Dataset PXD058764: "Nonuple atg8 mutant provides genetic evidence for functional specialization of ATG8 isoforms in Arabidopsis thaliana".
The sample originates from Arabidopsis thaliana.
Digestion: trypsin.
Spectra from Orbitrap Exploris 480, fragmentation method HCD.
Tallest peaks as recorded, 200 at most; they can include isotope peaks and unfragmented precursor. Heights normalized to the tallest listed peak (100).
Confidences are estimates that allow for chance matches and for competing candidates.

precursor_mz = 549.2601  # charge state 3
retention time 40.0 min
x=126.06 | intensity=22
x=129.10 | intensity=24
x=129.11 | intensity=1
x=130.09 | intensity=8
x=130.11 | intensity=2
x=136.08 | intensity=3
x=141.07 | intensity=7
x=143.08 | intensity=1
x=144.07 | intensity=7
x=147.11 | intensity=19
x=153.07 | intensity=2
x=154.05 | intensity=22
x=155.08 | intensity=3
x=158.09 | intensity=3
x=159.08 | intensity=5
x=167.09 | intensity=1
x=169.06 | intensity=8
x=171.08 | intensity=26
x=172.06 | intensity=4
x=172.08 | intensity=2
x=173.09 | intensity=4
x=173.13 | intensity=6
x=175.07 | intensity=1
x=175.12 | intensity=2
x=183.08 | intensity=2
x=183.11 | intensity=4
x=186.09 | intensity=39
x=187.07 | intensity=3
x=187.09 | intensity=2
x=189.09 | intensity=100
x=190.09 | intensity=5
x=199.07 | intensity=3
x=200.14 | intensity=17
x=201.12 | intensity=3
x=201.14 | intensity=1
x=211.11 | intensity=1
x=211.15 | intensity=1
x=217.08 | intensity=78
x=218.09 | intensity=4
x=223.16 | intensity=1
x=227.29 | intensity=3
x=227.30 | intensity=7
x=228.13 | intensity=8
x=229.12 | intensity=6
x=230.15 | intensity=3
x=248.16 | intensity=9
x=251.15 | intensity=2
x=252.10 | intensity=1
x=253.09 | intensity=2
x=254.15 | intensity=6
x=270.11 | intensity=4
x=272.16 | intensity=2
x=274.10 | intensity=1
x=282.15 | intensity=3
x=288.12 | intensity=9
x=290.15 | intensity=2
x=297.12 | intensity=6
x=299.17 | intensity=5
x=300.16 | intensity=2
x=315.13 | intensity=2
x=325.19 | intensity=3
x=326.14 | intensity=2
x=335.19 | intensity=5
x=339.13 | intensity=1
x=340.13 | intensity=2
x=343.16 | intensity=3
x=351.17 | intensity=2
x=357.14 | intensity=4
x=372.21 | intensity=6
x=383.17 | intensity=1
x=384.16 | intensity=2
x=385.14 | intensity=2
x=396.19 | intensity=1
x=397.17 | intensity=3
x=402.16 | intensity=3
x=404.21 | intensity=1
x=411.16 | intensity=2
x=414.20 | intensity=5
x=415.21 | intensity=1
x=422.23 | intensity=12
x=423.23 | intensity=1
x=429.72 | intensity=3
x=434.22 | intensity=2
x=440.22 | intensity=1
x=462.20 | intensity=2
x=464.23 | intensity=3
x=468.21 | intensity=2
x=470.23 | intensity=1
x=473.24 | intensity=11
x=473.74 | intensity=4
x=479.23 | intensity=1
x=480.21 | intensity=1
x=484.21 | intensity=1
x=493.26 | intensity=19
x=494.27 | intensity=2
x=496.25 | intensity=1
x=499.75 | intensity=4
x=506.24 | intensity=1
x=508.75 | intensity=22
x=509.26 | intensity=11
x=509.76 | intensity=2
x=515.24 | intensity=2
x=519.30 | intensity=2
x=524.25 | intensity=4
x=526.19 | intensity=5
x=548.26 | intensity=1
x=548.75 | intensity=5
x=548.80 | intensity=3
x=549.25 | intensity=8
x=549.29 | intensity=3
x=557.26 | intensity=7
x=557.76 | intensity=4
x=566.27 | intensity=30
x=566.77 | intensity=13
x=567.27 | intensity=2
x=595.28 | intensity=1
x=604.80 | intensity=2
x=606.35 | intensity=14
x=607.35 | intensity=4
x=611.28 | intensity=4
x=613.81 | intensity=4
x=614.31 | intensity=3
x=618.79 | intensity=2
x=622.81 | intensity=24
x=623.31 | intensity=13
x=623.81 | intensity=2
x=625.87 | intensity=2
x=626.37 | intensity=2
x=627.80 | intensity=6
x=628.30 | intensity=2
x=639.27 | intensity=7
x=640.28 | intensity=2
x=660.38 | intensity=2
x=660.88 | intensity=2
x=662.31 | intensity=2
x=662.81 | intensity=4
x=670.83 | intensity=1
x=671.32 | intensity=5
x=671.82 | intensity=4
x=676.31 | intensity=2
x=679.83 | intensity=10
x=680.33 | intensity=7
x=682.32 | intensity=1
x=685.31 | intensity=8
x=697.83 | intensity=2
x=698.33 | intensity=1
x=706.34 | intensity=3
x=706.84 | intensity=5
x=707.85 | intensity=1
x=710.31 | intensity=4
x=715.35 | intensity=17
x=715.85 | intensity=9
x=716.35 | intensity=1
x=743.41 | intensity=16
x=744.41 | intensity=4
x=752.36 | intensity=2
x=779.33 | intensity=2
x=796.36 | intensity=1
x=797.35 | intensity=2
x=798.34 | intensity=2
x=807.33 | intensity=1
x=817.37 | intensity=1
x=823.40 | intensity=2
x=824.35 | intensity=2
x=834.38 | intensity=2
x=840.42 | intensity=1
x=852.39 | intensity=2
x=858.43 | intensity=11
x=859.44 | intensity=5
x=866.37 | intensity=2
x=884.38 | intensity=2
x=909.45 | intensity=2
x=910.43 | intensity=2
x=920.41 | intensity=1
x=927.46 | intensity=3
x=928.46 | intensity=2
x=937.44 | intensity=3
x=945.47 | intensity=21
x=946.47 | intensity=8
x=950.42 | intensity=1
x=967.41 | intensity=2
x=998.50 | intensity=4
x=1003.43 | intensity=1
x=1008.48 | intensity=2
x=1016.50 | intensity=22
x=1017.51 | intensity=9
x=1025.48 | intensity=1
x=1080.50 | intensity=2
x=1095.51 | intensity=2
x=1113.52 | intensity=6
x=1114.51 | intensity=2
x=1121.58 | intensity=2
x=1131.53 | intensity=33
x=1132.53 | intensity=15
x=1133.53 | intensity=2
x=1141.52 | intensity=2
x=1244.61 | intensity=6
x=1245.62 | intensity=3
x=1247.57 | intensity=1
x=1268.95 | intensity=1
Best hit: SEANLDASDHLASSTK
Estimated probability: 0.99
Alternatives: none found
PTMs: none; Molecular formula: C66H108N20O29; Monoisotopic mass: 1644.7591 Da; Error: -0.4 ppm; Intensity explained: 74%; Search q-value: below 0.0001; Precursor neutral mass: 1644.758 Da; Residues the ladder does not order: S1-E2
Ion assignments: 189.09 a2 | 217.08 b2 | 186.09 AN internal | 1131.53 y11 | 566.27 y11 2+ | 622.81 y12 2+ | 129.10 y1-H2O | 508.75 y10 2+ | 1016.50 y10 | 945.47 y9 | 493.26 y5 | 147.11 y1 | 715.35 y14 2+ | 200.14 NL-CO internal | 743.41 y7 | 1132.53 y11 isotope | 606.35 y6 | 566.77 y11 2+ isotope | 623.31 y12 2+ isotope | 422.23 y4 | 473.24 y9 2+ | 509.26 y10 2+ isotope | 858.43 y8 | 679.83 y13 2+ | 288.12 b3 | 248.16 y2 | 1017.51 y10 isotope | 715.85 y14 2+ isotope | 946.47 y9 isotope | 130.09 y1-NH3 | 228.13 NL internal | 141.07 AS-H2O internal | 680.33 y13 2+ isotope | 557.26 y11-H2O 2+ | 1244.61 y12 | 229.12 LD internal | 372.21 y7 2+ | 1113.52 y11-H2O | 297.12 EAN-H2O internal | 254.15 LAS-H2O internal | 335.19 y3 | 706.84 y14-NH3 2+ | 414.20 ANLD internal | 859.44 y8 isotope | 299.17 ANL internal | 159.08 AS internal | 190.09 a2 isotope | 671.32 y13-NH3 2+ | 607.35 y6 isotope | 671.82 y13-NH3 2+ isotope | 270.11 b3-H2O | 613.81 y12-H2O 2+ | 744.41 y7 isotope | 499.75 y10-H2O 2+ | 557.76 y11-H2O 2+ isotope | 218.09 b2 isotope | 473.74 y9 2+ isotope | 998.50 y10-H2O | 1245.62 y12 isotope | 343.16 NLD internal | 464.23 y9-H2O 2+ | 402.16 b4 | 187.07 DA internal | 706.34 y14-H2O 2+ | 614.31 y12-H2O 2+ isotope | 199.07 b2-H2O | 158.09 AN-CO internal | 927.46 y9-H2O | 429.72 y8 2+ | 230.15 y2-H2O | 201.12 LD-CO internal | 253.09 DH internal | 315.13 EAN internal | 623.81 y12 2+ 2nd isotope | 1133.53 y11 2nd isotope | 494.27 y5 isotope | 187.09 AN internal isotope | 567.27 y11 2+ 2nd isotope | 300.16 LDA internal | 130.11 y1-H2O isotope | 272.16 LAS internal | 251.15 HL internal | 509.76 y10 2+ 2nd isotope | 411.16 ASDH internal | 384.16 b4-H2O | 928.46 y9-H2O isotope | 385.14 b4-NH3 | 515.24 b5 | 340.13 SDH internal | 716.35 y14 2+ 2nd isotope | 840.42 y8-H2O | 670.83 y13-H2O 2+ | 274.10 DAS internal | 175.07 SS internal | 415.21 ANLD internal isotope | 223.16 HL-CO internal | 201.14 NL-CO internal isotope | 404.21 y4-H2O | 423.23 y4 isotope